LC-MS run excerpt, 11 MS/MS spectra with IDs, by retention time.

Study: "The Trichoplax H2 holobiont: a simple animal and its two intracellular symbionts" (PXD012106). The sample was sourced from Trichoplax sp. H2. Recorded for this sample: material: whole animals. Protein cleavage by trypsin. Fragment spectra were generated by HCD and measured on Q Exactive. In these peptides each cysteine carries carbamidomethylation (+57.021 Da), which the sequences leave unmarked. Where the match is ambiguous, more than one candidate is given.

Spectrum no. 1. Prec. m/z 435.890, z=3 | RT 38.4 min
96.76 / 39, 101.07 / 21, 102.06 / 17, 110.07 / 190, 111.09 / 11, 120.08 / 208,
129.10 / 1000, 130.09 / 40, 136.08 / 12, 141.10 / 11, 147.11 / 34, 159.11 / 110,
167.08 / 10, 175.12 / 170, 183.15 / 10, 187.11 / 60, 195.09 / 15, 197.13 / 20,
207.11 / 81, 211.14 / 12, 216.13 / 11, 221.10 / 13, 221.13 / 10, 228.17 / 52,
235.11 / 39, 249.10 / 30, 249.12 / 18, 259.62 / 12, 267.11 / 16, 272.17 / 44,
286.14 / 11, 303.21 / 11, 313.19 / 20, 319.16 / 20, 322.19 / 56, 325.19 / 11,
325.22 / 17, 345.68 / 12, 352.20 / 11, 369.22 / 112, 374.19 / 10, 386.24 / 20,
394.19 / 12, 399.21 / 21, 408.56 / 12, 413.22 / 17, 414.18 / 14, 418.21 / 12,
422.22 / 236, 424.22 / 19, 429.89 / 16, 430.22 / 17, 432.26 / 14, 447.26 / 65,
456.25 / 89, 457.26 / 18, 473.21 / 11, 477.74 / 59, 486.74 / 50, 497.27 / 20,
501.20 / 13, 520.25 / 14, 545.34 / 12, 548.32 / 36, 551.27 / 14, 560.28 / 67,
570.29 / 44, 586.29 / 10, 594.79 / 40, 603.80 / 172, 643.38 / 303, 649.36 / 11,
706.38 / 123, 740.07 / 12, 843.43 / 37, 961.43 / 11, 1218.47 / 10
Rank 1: VSFEHGTTSGKR, 99%
Source protein: Fas apoptotic inhibitory molecule 1 (TRIADDRAFT_60855, B3S9C3) | Precursor neutral mass: 1304.648 Da
Fragment assignments: 102.06 [imm E]; 110.07 [imm H]; 120.08 [imm F]; 159.11 [a2]; 175.12 [y1]; 187.11 [b2]; 195.09 [int. HG]; 207.11 [int. SF-CO]; 235.11 [int. SF]; 249.10 [int. EH-H2O]; 267.11 [int. EH]; 303.21 [y2]; 325.19 [y6(2+)]; 413.22 [y8-H2O(2+)]; 414.18 [int. FEH]; 422.22 [y8(2+)]; 429.89 [parent-H2O(3+)]; 430.22 [parent-NH3(3+)]; 447.26 [y4]; 477.74 [y9-H2O(2+)]; 486.74 [y9(2+)]; 548.32 [y5]; 551.27 [y10-H2O(2+)]; 560.28 [y10(2+)]; 594.79 [y11-H2O(2+)]; 603.80 [y11(2+)]; 649.36 [y6]; 706.38 [y7]; 843.43 [y8]

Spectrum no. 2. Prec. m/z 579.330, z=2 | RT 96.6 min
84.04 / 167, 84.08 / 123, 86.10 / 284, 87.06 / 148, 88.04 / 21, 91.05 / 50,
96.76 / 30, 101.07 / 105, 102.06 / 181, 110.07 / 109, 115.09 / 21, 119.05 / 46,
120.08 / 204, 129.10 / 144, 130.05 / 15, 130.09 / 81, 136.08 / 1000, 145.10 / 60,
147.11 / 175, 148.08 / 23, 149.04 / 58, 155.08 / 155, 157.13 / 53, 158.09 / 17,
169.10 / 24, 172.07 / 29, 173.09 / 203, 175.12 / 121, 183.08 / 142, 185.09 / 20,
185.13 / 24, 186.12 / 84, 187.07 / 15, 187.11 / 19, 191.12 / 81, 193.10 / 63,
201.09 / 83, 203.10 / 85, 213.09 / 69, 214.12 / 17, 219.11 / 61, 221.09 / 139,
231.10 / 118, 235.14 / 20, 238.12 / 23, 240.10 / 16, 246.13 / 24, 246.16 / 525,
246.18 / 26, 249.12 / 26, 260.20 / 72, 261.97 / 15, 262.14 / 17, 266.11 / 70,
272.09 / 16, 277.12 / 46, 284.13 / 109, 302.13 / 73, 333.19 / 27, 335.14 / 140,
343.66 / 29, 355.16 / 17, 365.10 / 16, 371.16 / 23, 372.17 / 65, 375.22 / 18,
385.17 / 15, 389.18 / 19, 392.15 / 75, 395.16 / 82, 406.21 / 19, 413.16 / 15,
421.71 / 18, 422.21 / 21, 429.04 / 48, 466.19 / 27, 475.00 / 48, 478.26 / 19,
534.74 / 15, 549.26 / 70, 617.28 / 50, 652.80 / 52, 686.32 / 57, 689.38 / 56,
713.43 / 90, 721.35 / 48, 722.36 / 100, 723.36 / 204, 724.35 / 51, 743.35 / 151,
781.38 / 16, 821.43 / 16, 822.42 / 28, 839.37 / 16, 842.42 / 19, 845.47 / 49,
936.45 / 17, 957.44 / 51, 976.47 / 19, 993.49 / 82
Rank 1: IAQGVSGAVIDK, 90%
Source protein: Inosine-5'-monophosphate dehydrogenase (TRIADDRAFT_50297, B3RXY8) | Precursor neutral mass: 1156.645 Da
Fragment assignments: 84.04 [imm Q-NH3]; 84.08 [imm K-NH3]; 86.10 [imm L/I]; 88.04 [imm D]; 101.07 [imm Q]; 129.10 [y1-H2O]; 130.09 [y1-NH3]; 147.11 [y1]; 157.13 [a2]; 185.13 [b2]; 262.14 [y2]; 375.22 [y3]; 478.26 [y10-H2O(2+)]; 689.38 [y7]; 845.47 [y9]
Apparently also in the isolation window: EATEAFEDVGHSTDAR, charge 3, m/z 578.92; its peaks: 175.12 [y1]; 201.09 [b2]; 246.16 [y2]; 302.13 [b3]; 549.26 [y5]; 686.32 [y6]; 743.35 [y7]; 842.42 [y8]; 957.44 [y9]

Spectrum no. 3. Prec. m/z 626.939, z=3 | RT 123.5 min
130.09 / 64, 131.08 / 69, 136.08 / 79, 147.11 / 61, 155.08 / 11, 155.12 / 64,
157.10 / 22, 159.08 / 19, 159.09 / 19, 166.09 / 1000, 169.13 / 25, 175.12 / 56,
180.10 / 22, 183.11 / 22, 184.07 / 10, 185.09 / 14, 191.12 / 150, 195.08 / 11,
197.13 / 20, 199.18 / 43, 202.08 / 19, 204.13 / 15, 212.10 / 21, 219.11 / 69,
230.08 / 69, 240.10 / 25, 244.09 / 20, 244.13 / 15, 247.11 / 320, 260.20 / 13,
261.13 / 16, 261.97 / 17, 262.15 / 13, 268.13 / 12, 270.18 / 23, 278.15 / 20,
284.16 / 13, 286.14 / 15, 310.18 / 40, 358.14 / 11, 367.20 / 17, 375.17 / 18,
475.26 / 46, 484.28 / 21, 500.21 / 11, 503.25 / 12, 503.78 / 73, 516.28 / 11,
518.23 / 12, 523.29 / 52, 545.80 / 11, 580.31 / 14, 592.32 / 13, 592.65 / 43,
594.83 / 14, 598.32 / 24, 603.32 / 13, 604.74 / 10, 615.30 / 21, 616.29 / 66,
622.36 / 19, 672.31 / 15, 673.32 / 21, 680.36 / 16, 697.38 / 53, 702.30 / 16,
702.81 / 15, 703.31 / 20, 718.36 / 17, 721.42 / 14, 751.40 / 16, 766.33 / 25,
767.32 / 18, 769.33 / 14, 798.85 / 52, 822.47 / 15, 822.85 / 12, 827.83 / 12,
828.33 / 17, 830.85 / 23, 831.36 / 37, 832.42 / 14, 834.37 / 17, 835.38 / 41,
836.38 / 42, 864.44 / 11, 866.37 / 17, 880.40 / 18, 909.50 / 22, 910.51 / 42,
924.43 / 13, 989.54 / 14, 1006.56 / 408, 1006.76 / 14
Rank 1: FAEQAERYDDM[Oxidation]AASMK, 85%
Source protein: 14-3-3 domain-containing protein (TRIADDRAFT_63361, B3S468) | Precursor neutral mass: 1877.795 Da
Fragment assignments: 130.09 [y1-NH3]; 136.08 [imm Y]; 147.11 [y1]; 191.12 [a2]; 219.11 [b2]; 261.13 [y2-NH3]; 278.15 [y2]; 604.74 [b10-NH3(2+)]; 702.30 [y12(2+)]; 766.33 [y13(2+)]; 769.33 [y7]; 798.85 [y14-CH4SO(2+)]; 830.85 [y14(2+)]; 831.36 [y14(2+)+i]; 834.37 [y15-CH4SO(2+)]; 866.37 [y15(2+)]
Apparently also in the isolation window: VM[Oxidation]PSTVVNVYK, charge 2, m/z 626.83; its peaks: 247.11 [b2]; 310.18 [y2]; 523.29 [y4]; 622.36 [y5]; 822.47 [y7]; 909.50 [y8]; 1006.56 [y9]

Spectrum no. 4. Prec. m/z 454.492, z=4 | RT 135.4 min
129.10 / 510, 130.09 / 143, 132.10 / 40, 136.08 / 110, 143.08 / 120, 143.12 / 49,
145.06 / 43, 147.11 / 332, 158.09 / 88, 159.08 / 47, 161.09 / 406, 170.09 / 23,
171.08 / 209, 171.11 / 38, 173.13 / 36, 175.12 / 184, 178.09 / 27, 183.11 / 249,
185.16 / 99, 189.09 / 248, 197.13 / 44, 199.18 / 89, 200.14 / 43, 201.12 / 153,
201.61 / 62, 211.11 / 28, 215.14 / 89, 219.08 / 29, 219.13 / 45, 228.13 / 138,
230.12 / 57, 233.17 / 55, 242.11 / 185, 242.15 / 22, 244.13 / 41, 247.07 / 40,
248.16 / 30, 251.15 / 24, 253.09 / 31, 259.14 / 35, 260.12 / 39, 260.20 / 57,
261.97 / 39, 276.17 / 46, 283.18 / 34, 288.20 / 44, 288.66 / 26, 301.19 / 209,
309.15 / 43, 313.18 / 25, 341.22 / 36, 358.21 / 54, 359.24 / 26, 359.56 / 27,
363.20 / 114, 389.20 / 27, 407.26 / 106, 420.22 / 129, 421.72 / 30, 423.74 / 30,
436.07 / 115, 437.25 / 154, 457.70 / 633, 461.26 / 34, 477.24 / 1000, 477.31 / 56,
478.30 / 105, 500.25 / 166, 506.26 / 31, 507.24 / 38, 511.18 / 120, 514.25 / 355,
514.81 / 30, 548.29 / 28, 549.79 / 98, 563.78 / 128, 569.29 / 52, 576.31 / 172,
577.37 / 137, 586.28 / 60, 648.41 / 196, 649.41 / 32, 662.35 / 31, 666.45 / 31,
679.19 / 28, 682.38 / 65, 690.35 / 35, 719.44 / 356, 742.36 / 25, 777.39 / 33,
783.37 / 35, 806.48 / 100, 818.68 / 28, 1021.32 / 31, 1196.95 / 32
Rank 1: MDKSSIHDIVLVGGSTR, 99%
Precursor neutral mass: 1813.939 Da
Fragment assignments: 158.09 [y1-NH3]; 175.12 [y1]; 201.61 [y4-H2O(2+)]; 219.08 [a2]; 230.12 [y5-H2O(2+)]; 247.07 [b2]; 259.14 [y2-NH3]; 276.17 [y2]; 288.66 [y6(2+)]; 363.20 [y3]; 420.22 [y4]; 457.70 [b8(2+)]; 477.24 [y5]; 514.25 [b9(2+)]; 563.78 [b10(2+)]; 576.31 [y6]
Apparently also in the isolation window: TSAAVAFLK, charge 2, m/z 454.27; its peaks: 147.11 [y1]; 189.09 [b2]; 260.12 [b3]; 260.20 [y2]; 407.26 [y3]; 478.30 [y4]; 577.37 [y5]; 719.44 [y7]; 806.48 [y8]

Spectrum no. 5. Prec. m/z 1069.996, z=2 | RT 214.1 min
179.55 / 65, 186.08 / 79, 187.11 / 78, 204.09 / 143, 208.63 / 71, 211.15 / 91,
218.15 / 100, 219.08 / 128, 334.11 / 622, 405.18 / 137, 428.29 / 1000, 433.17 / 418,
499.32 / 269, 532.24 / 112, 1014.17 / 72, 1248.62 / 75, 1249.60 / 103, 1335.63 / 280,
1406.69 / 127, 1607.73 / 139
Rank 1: SMDVVSNASCTTNCLAPLAK, 99%
Source protein: Glyceraldehyde-3-phosphate dehydrogenase (TRIADDRAFT_64020, B3RZS0) | Precursor neutral mass: 2137.977 Da
Fragment assignments: 187.11 [int. VS]; 211.15 [int. PL]; 218.15 [y2]; 219.08 [b2]; 334.11 [b3]; 405.18 [a4]; 428.29 [y4]; 433.17 [b4]; 499.32 [y5]; 532.24 [b5]; 1248.62 [y11]; 1335.63 [y12]; 1406.69 [y13]

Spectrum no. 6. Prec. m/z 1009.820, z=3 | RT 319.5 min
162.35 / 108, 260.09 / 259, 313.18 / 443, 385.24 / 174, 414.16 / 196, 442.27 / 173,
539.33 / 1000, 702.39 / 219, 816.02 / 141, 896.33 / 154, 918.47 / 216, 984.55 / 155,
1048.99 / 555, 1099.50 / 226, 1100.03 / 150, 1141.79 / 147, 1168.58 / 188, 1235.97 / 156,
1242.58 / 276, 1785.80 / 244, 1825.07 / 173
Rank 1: SGDATIATLTPSKPMCVESYSEYPPLGR, 90%
Precursor neutral mass: 3026.438 Da
Fragment assignments: 260.09 [b3]; 414.16 [b5-H2O]; 442.27 [y4]; 539.33 [y5]; 702.39 [y6]; 918.47 [y8]; 1048.99 [y18(2+)]; 1099.50 [y19(2+)]; 1168.58 [y10]

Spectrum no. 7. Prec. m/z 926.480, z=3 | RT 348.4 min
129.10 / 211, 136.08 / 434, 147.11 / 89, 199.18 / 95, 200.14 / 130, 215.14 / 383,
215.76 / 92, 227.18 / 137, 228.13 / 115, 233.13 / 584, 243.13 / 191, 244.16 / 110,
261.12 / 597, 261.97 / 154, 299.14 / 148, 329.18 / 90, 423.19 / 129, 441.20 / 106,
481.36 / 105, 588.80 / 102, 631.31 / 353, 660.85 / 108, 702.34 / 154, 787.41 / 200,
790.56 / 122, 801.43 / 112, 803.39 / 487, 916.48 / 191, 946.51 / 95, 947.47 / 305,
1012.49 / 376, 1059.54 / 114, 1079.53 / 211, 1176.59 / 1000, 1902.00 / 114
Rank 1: AKTELSSSLQTDINLPYITADQSGPK, 90%
Precursor neutral mass: 2776.418 Da
Fragment assignments: 129.10 [y1-H2O]; 136.08 [imm Y]; 147.11 [y1]; 200.14 [b2]; 215.14 [int. IT]; 228.13 [int. IN]; 233.13 [int. PY-CO]; 243.13 [int. EL]; 244.16 [y2]; 261.12 [int. PY]; 329.18 [int. SLQ]; 588.80 [y11(2+)]; 631.31 [y6]; 702.34 [y7]; 801.43 [b15(2+)]; 803.39 [y8]; 916.48 [y9]; 1079.53 [y10]; 1176.59 [y11]

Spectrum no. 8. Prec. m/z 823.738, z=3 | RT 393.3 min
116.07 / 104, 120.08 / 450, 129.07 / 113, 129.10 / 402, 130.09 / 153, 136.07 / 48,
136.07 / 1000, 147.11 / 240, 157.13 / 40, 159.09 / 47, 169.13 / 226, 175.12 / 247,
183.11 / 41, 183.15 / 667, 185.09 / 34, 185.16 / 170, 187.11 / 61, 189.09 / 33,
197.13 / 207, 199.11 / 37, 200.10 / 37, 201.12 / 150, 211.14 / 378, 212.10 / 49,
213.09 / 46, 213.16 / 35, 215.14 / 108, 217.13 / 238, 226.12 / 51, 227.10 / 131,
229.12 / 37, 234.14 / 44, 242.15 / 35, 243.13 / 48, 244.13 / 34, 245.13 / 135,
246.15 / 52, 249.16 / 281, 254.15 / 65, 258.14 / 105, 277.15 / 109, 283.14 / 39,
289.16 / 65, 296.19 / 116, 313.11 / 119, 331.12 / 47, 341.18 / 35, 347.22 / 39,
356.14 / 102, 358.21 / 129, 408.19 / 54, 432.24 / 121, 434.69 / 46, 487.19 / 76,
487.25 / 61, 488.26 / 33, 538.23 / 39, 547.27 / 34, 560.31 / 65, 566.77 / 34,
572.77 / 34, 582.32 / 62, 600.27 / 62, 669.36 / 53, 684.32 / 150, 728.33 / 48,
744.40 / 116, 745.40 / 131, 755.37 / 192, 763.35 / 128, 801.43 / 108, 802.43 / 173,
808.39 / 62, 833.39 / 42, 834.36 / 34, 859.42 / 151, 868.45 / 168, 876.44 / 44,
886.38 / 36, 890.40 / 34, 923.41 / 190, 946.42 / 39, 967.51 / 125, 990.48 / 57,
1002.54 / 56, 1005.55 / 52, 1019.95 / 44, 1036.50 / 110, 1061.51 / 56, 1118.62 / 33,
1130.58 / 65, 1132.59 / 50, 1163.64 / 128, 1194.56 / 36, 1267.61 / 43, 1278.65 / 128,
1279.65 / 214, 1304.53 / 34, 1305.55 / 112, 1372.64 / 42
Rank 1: IYPEEMIQTGISAIDTM[Oxidation]NSIAR, 90%
Source protein: Vacuolar proton pump subunit B (TRIADDRAFT_32492, B3SAY3) | Precursor neutral mass: 2468.192 Da
Fragment assignments: 136.07 [imm Y]; 175.12 [y1]; 246.15 [y2]; 249.16 [a2]; 258.14 [int. GIS]; 277.15 [b2]; 356.14 [int. PEE]; 560.31 [y5]; 600.27 [int. PEEMI]; 744.40 [y7-CH4SO]; 808.39 [y7]; 859.42 [y8-CH4SO]; 923.41 [y8]; 1036.50 [y9]; 1194.56 [y11]
Apparently also in the isolation window: GVPIFESLPEDIISK, charge 2, m/z 822.45; its peaks: 147.11 [y1]; 234.14 [y2]; 254.15 [b3]; 347.22 [y3]; 801.43 [y7]; 1130.58 [y10]

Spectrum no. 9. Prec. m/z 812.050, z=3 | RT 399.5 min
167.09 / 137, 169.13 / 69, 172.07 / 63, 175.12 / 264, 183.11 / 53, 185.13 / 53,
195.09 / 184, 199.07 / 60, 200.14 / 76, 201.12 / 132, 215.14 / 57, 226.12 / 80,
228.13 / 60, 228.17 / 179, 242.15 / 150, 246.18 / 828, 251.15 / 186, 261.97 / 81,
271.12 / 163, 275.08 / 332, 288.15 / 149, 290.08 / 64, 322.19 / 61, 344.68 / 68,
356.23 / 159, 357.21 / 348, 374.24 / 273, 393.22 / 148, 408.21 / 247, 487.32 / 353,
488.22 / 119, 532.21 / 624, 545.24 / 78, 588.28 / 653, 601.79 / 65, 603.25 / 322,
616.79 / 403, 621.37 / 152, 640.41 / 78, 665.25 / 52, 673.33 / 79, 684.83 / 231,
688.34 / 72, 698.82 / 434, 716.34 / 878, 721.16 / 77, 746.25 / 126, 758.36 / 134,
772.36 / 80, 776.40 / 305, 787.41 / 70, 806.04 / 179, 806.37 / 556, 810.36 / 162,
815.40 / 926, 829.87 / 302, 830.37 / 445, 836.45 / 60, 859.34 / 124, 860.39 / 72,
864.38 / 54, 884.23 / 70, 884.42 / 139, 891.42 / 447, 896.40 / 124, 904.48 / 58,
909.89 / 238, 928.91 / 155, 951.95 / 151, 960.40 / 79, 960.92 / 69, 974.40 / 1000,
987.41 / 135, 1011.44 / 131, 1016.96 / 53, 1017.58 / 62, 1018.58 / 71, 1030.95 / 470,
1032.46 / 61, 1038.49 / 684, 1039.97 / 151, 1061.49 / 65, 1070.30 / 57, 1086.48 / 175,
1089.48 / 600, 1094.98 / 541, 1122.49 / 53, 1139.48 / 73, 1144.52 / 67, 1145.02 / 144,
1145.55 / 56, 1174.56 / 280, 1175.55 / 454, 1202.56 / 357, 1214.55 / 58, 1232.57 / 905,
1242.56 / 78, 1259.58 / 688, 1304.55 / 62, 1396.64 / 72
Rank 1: MREDAIVCNIGHFDCELQVK, 99%
Source protein: Adenosylhomocysteinase (TRIADDRAFT_63278, B3RVD8) | Precursor neutral mass: 2433.128 Da
Fragment assignments: 167.09 [int. GH-CO]; 185.13 [int. AI]; 195.09 [int. GH]; 200.14 [int. NI-CO]; 228.13 [int. NI]; 228.17 [y2-H2O]; 242.15 [int. LQ]; 246.18 [y2]; 271.12 [b2-NH3]; 275.08 [int. CN]; 288.15 [b2]; 290.08 [int. CE]; 356.23 [y3-H2O]; 357.21 [y3-NH3]; 374.24 [y3]; 408.21 [b7(2+)]; 487.32 [y4]; 488.22 [b8(2+)]; 532.21 [b4]; 545.24 [b9(2+)]; 588.28 [y9(2+)]; 601.79 [b10(2+)]; 603.25 [b5]; 616.79 [y10(2+)]; 673.33 [y11(2+)]; 688.34 [a6]; 698.82 [b12(2+)]; 716.34 [b6]; 772.36 [b13(2+)]; 776.40 [y6]; 787.41 [a7]; 806.04 [parent-H2O(3+)]; 806.37 [parent-NH3(3+)]; 810.36 [y13(2+)]; 815.40 [b7]; 829.87 [b14(2+)]; 830.37 [b14(2+)+i]; 891.42 [y7]; 909.89 [b15(2+)]; 951.95 [y16(2+)]; 974.40 [b16(2+)]; 1030.95 [b17(2+)]; 1038.49 [y8]; 1061.49 [a9]; 1086.48 [b18-NH3(2+)]; 1089.48 [b9]; 1094.98 [b18(2+)]; 1144.52 [b19(2+)]; 1145.02 [b19(2+)+i]; 1174.56 [a10]; 1175.55 [y9]; 1202.56 [b10]; 1214.55 [y10-H2O]; 1232.57 [y10]; 1242.56 [b11-NH3]; 1259.58 [b11]; 1396.64 [b12]

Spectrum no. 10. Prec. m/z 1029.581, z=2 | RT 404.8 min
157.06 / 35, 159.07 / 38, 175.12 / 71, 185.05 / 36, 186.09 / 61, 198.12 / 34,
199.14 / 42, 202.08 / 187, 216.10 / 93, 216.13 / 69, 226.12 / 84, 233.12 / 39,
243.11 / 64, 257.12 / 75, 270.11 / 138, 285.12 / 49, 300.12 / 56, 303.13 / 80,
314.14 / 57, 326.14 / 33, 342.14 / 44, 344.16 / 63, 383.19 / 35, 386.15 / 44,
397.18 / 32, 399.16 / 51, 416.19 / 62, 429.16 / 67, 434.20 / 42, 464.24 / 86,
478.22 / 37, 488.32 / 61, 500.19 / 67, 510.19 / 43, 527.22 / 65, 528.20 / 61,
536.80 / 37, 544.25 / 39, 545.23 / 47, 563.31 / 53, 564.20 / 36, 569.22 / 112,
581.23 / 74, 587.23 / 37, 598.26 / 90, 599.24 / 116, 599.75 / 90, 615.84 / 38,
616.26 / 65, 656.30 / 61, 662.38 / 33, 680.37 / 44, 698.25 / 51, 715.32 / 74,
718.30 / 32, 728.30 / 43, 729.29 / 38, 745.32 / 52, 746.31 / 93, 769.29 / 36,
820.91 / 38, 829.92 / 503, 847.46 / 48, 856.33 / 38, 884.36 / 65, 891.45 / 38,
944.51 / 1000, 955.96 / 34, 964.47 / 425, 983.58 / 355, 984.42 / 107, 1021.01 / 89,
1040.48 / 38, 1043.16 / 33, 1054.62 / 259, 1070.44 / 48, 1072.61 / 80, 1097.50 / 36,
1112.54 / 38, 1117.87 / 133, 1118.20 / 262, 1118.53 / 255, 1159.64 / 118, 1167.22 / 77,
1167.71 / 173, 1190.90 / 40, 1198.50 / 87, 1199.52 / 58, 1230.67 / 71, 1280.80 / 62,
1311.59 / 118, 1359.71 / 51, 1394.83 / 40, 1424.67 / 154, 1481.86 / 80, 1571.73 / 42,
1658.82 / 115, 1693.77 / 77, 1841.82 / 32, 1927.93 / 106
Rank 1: VVSQYSNLLAPIAVDSILR, 90%
Source protein: T-complex protein 1 subunit delta (TRIADDRAFT_63418, B3SAB2) | Precursor neutral mass: 2057.147 Da
Fragment assignments: 175.12 [y1]; 199.14 [b2]; 488.32 [y4]; 891.45 [b8]; 983.58 [y9]; 1054.62 [y10]; 1167.71 [y11]; 1280.80 [y12]; 1394.83 [y13]; 1481.86 [y14]
Apparently also in the isolation window: SNTGGQAFPQCVFDHWQILPGDPSDEASKPGQVVSTTR, charge 4, m/z 1029.24; its peaks: 202.08 [b2]; 303.13 [b3]; 464.24 [y4]; 545.23 [b6]; 563.31 [y5]; 616.26 [b7]; 662.38 [y6]; 847.46 [y8]; 944.51 [y9]; 1072.61 [y10]; 1159.64 [y11]; 1230.67 [y12]; 1359.71 [y13]; 1658.82 [y16]; 1927.93 [y19]

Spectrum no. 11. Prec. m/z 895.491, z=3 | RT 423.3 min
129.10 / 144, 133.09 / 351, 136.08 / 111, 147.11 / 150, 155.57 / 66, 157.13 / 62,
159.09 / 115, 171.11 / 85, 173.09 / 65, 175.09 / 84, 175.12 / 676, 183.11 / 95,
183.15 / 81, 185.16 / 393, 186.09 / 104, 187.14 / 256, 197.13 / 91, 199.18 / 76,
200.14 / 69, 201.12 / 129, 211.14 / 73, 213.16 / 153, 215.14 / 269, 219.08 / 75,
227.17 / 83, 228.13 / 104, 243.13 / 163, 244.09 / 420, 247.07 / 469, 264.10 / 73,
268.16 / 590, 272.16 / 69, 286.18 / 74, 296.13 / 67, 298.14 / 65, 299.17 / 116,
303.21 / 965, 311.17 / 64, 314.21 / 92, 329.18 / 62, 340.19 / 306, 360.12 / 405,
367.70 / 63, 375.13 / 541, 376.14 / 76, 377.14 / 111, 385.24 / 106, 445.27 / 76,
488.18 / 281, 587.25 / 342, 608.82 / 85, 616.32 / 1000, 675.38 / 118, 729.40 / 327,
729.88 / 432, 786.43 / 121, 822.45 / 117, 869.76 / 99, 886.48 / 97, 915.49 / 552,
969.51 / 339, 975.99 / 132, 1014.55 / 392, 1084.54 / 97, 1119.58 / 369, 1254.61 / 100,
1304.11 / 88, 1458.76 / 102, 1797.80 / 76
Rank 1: ANLVAIAHDVDPIELVVWLPALCR, 90%
Source protein: 60S ribosomal protein L7a (TRIADDRAFT_37190, B3RP05) | Precursor neutral mass: 2683.451 Da
Fragment assignments: 159.09 [imm W]; 175.12 [y1]; 186.09 [b2]; 299.17 [b3]; 340.19 [int. PIE]; 608.82 [b12(2+)]; 616.32 [y5]; 729.40 [y6]; 729.88 [b14(2+)]; 786.43 [b15(2+)]; 915.49 [y7]; 969.51 [b18-H2O(2+)]; 1014.55 [y8]; 1119.58 [b11]; 1458.76 [b14]